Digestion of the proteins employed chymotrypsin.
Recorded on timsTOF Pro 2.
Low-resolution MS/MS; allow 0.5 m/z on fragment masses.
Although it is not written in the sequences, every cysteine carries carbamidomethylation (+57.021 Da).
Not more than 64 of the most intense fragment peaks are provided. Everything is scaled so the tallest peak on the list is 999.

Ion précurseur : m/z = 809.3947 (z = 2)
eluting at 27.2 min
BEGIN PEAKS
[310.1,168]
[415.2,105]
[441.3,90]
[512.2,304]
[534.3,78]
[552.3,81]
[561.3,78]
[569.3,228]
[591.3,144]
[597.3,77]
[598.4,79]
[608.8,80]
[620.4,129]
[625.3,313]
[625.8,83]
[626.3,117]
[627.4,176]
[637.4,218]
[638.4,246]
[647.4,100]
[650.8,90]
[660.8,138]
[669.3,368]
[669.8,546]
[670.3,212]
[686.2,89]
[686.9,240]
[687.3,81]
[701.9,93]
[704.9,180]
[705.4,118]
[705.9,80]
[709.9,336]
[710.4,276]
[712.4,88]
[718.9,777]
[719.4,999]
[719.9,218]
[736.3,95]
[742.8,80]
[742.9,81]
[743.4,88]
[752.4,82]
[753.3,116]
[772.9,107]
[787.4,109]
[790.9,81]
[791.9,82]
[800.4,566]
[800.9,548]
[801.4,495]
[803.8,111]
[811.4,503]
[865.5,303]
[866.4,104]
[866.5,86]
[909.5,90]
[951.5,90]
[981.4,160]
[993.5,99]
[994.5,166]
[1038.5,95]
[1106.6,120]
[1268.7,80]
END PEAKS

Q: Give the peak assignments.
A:
mz,ion
310.1,b(3)
512.2,b(5)
597.3,a(6)
620.4,y(5)-NH3
625.3,b(6)
637.4,y(5)
669.3,b(12) 2+
712.4,y(12) 2+
718.9,b(13) 2+
736.3,b(7)-NH3
752.4,y(6)
753.3,b(7)
800.4,p-H2O 2+
865.5,y(7)
981.4,b(9)
993.5,y(8)
1106.6,y(9)

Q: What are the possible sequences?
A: HGDSDLQLDRISVY, 0.99

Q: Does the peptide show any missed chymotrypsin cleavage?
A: Missed cleavage count: 2; located after L6 and L8.

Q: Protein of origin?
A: Tubulin beta chain (TUBB, P07437), residues 37 to 50.

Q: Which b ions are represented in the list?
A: b3, b5, b6, b7, b9, b12 and b13.